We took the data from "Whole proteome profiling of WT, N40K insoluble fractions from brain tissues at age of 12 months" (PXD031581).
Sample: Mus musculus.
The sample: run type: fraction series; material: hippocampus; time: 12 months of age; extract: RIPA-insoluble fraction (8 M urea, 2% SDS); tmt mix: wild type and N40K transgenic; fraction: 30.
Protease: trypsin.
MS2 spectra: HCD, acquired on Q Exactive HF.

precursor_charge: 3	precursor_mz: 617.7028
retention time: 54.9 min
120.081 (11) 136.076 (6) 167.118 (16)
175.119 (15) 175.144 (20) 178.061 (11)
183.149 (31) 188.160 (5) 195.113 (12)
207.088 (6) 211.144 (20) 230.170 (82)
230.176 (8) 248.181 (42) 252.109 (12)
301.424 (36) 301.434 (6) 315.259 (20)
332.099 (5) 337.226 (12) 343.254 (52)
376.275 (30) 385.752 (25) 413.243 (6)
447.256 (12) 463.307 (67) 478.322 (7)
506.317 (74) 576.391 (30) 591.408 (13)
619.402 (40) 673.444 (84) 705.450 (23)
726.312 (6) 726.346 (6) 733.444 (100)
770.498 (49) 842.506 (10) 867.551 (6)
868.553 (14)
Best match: [TMT6plex]-LYINHNPPPLSK[TMT6plex] (prob. 0.99)
Formula: C81[13C]8H141N19[15N]2O21 | Calculated monoisotopic mass: 1850.0820 Da | Precursor mass error: +2.5 ppm | Protein match: THO complex subunit 2 (Thoc2, B1AZI6) | Observed mass: 1850.087 Da | Order taken from the database: H5-N6
Annotated peaks: 136.076: Y immonium, 167.118: int(PP-CO), 183.149: int(PL-CO), 195.113: int(PP), 211.144: int(PL), 230.170: cleaved tag, 252.109: int(NH), 315.259: a1, 337.226: y4^2, 343.254: b1, 376.275: y1, 385.752: y5^2, 463.307: y2, 478.322: a2, 506.317: b2, 576.391: y3, 591.408: a3, 619.402: b3, 673.444: y4, 705.450: a4, 733.444: b4, 770.498: y5, 867.551: y6